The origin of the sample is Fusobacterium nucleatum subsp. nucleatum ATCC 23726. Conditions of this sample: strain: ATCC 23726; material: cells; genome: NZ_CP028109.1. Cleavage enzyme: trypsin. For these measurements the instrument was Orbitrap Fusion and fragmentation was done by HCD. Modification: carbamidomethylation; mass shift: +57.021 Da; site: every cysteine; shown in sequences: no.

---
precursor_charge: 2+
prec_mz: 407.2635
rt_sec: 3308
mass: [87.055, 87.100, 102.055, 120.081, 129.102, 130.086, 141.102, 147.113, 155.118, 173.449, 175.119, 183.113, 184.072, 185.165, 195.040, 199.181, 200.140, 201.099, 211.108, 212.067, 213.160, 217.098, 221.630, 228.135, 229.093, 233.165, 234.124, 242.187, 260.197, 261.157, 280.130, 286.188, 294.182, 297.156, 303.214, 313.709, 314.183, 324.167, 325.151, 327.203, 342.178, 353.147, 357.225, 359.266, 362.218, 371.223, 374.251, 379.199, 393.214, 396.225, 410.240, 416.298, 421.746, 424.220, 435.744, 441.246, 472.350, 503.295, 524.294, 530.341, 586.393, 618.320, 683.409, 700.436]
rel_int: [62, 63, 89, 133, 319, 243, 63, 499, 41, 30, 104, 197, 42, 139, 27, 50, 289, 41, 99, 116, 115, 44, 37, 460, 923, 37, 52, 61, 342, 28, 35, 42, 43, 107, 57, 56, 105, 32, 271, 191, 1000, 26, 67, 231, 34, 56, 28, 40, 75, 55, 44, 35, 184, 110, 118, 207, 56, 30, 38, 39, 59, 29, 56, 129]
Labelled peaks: 87.055 immonium N | 129.102 y1-H2O+ | 130.086 y1-NH3+ | 147.113 y1+ | 185.165 internal-IV-CO | 200.140 a2+ | 201.099 internal-NN-CO | 211.108 b2-NH3+ | 213.160 internal-IV | 228.135 b2+ | 229.093 internal-NN | 242.187 y2-H2O+ | 260.197 y2+ | 314.183 a3+ | 324.167 b3-H2O+ | 325.151 b3-NH3+ | 327.203 internal-NIV | 342.178 b3+ | 359.266 y3+ | 441.246 internal-NNIV | 472.350 y4+ | 586.393 y5+ | 683.409 y6-NH3+ | 700.436 y6+
Suggested sequence: INNIVIK - confident
Molecular formula: C37H68N10O10
Calculated monoisotopic mass: 812.5120 Da
Mass error: +0.6 ppm
Share of listed intensity explained: 70%
Cleavages seen: 6 of 6
Precursor neutral mass: 812.512 Da